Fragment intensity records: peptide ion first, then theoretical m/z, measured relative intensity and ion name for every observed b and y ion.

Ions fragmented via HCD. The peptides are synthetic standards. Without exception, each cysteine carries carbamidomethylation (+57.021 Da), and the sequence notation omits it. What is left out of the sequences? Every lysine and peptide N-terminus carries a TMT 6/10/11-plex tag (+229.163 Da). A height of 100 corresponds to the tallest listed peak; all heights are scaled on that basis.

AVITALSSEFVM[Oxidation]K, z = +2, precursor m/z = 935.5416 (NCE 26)
301.207 49 b1
376.276 34 y1
400.276 94 b2
513.360 100 b3
523.311 30 y2
614.407 51 b4
622.380 17 y3
685.445 59 b5
769.448 18 y4
798.529 69 b6
885.561 40 b7
898.491 13 y5
972.593 9 b8
985.523 27 y6
1072.555 41 y7
1101.635 15 b9
1185.639 22 y8
1248.704 11 b10
1256.676 16 y9
1347.772 14 b11
1357.724 24 y10
1470.807 17 y11
1569.876 9 y12

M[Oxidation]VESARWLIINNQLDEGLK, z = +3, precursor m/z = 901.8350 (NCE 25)
376.276 29 y1
377.206 6 b1
460.247 6 b6^2+
546.381 31 y3
605.317 6 b3
630.343 6 y9^2+
666.371 12 b9^2+
675.424 59 y4
722.913 20 b10^2+
779.934 8 b11^2+
790.451 29 y5
957.527 27 b14^2+
1015.041 100 b15^2+
1050.094 8 y16^2+
1079.562 37 b16^2+
1164.150 16 y18^2+
1164.615 35 b18^2+
1259.679 18 y9

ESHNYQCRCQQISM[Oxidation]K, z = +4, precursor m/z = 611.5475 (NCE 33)
262.159 4 y2^2+
292.156 21 b3^2+
305.675 13 y3^2+
349.177 61 b4^2+
359.213 5 b1
362.217 3 y4^2+
376.276 24 y1
430.709 19 b5^2+
446.245 6 b2
488.882 1 b9^3+
494.738 10 b6^2+
523.311 19 y2
531.568 24 b10^3+
574.254 100 b11^3+
574.753 2 b7^2+
583.304 21 b3
610.343 73 y3
611.949 15 b12^3+
640.960 9 b13^3+
648.342 2 y8^2+
652.804 2 b8^2+
695.659 1 y14^3+
697.347 7 b4
723.427 11 y4
728.357 13 y9^2+
732.819 2 b9^2+
792.386 16 y10^2+
796.848 20 b10^2+
860.410 3 b5
860.878 51 b11^2+
873.918 12 y11^2+
917.420 6 b12^2+
930.939 4 y12^2+

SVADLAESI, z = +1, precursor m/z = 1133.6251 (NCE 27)
317.202 10 b1
416.271 23 b2
487.308 24 b3
602.335 100 b4
715.419 60 b5
786.456 70 b6
915.498 90 b7
1002.531 45 b8